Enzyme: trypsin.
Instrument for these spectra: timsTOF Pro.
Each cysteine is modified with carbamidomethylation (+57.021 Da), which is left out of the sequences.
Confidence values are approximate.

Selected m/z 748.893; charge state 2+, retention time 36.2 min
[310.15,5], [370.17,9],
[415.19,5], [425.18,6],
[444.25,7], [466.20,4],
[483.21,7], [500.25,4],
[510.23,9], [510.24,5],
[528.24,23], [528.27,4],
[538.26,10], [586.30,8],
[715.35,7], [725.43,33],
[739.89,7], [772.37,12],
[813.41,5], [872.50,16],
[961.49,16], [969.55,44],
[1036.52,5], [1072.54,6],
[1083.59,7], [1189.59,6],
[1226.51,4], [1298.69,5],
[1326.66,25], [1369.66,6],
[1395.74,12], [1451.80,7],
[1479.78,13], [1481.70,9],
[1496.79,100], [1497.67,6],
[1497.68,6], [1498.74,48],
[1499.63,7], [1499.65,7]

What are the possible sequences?
TPNTNPFPALPATR
ID confidence: confident

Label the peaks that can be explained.
y4 (444.25), a5 (500.25), b5-H2O (510.23), b5 (528.24), y7 (725.43), precursor-H2O^2 (739.89), b7 (772.37), y8 (872.50), y9 (969.55), b10-NH3 (1036.52), y10 (1083.59), y12 (1298.69), y13 (1395.74), precursor (1496.79)
Another precursor seems to contribute: TAHDIFVEWQPR, 2+, precursor 749.88. Ions: b3 (310.15), b4 (425.18), b5 (538.26), y5 (715.35), y7 (961.49), y10 (1326.66)